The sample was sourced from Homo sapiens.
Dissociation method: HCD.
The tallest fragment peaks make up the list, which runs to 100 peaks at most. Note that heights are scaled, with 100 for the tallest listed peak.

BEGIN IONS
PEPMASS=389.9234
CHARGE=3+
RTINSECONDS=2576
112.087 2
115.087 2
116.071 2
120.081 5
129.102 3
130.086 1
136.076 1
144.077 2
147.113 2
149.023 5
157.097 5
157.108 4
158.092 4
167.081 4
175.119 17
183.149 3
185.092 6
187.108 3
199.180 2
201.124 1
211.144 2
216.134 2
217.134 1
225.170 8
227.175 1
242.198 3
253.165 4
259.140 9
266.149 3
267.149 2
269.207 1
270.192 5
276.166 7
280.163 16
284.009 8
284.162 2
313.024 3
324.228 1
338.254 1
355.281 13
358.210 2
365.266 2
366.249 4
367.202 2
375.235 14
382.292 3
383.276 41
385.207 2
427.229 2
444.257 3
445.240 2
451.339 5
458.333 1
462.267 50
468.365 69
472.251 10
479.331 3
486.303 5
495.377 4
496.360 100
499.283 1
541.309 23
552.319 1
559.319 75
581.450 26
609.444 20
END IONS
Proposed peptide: RILILPSVTR (99%)
Mass error: -1.3 ppm | Intensity explained: 87% | Neutral mass: 1166.748 Da | Residues whose order the peaks leave open: R1-I2
Labelled peaks: 112.09 is R-NH3 immonium | 157.10 is internal-PS-CO | 157.11 is y1-H2O | 158.09 is y1-NH3 | 167.08 is internal-PS-H2O | 175.12 is y1 | 183.15 is internal-LP-CO | 185.09 is internal-PS | 187.11 is internal-SV | 199.18 is internal-IL-CO | 201.12 is internal-VT | 211.14 is internal-LP | 227.18 is internal-IL | 242.20 is a2 | 253.17 is b2-NH3 | 259.14 is y2-NH3 | 266.15 is internal-PSV-H2O | 270.19 is b2 | 276.17 is y2 | 280.16 is y5²⁺ | 284.16 is internal-PSV | 324.23 is internal-ILP | 355.28 is a3 | 358.21 is y3-NH3 | 365.27 is b3-H2O | 366.25 is b3-NH3 | 375.24 is y3 | 383.28 is b3 | 385.21 is internal-PSVT | 444.26 is y4-H2O | 445.24 is y4-NH3 | 462.27 is y4 | 468.37 is a4 | 479.33 is b4-NH3 | 496.36 is b4 | 541.31 is y5-H2O | 559.32 is y5 | 581.45 is a5 | 609.44 is b5